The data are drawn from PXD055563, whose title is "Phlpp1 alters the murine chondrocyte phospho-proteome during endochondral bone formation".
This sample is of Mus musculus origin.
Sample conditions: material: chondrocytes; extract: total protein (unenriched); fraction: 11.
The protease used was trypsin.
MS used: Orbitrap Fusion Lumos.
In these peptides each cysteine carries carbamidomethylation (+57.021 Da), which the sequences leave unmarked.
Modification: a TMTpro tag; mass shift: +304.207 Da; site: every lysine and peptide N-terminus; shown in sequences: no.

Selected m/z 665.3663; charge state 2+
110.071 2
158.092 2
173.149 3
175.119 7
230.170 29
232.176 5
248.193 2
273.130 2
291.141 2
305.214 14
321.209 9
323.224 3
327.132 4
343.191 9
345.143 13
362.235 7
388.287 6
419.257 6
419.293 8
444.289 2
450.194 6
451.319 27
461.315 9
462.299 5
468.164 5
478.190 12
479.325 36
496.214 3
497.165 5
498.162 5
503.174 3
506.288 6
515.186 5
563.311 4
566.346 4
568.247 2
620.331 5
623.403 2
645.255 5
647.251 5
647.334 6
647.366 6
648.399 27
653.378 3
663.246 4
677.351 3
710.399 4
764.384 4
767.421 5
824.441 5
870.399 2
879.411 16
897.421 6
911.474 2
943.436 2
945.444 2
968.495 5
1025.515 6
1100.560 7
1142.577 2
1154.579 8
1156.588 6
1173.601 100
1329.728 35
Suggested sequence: GGSGGGSDK, 99%
Modified residues: only the fixed ones; Formula: C42[13C]14H94N12[15N]4O20; Monoisotopic mass: 1328.7181 Da; Explained intensity: 28%; Bond coverage: 8 of 8; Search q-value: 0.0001; From protein: RNA-binding protein FXR2 (Fxr2, Q9WVR4); Location: 400-408; Protein's organism: Mus musculus; Precursor neutral mass: 1328.718 Da; Stretches of unproven order: none
Annotation:
- 305.214: intact tag
- 362.235: b1
- 419.257: b2
- 451.319: y1
- 506.288: b3
- 563.311: b4
- 566.346: y2
- 620.331: b5
- 653.378: y3
- 677.351: b6
- 710.399: y4
- 764.384: b7
- 767.421: y5
- 824.441: y6
- 879.411: b8
- 911.474: y7
- 968.495: y8
- 1329.728: precursor